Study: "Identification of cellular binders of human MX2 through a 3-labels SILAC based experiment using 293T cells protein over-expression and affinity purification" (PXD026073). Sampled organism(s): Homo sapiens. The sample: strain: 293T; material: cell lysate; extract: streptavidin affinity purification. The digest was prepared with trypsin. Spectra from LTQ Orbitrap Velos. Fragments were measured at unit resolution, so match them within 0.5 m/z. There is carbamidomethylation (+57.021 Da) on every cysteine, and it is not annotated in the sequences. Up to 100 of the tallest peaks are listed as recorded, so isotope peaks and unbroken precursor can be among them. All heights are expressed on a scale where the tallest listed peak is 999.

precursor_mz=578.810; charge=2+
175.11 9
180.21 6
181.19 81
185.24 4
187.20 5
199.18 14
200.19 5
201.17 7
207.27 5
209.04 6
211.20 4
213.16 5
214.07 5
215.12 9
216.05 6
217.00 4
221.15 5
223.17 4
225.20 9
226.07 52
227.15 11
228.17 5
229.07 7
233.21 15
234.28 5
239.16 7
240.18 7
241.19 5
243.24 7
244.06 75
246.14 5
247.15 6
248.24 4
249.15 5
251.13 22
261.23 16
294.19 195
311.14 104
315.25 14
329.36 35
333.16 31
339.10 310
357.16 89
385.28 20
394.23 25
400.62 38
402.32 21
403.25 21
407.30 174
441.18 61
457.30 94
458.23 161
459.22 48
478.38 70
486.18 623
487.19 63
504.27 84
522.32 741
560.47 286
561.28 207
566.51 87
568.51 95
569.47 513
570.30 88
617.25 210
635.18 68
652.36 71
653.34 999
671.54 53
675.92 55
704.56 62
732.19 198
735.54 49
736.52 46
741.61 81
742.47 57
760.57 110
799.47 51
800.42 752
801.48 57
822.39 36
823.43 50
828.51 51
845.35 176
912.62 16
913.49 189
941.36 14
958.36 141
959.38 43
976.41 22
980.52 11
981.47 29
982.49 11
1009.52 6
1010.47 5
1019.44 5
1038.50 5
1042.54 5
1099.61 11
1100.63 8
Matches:
- ENLFMDLLR(+6), 0.99
Modifications: a heavy SILAC label on R9
Molecular formula: C45[13C]6H83N13O15S
Calculated monoisotopic mass: 1155.6054 Da
Share of listed intensity explained: 69%
Backbone bonds with an ion: 7 of 8
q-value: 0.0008
Taxon: Homo sapiens
Order not shown by the fragments: E1-N2
Peak assignments:
- 181.19: y1
- 294.19: y2
- 407.30: y3
- 522.32: y4
- 653.34: y5
- 800.42: y6
- 400.62: y6++
- 913.49: y7
- 457.30: y7++
- 244.06: b2
- 357.16: b3
- 504.27: b4
- 635.18: b5
- 976.41: b8
- 226.07: b2-H2O
- 339.10: b3-H2O
- 486.18: b4-H2O
- 617.25: b5-H2O
- 732.19: b6-H2O
- 845.35: b7-H2O
- 958.36: b8-H2O
- 569.47: parent-H2O++
- 801.48: y6 13C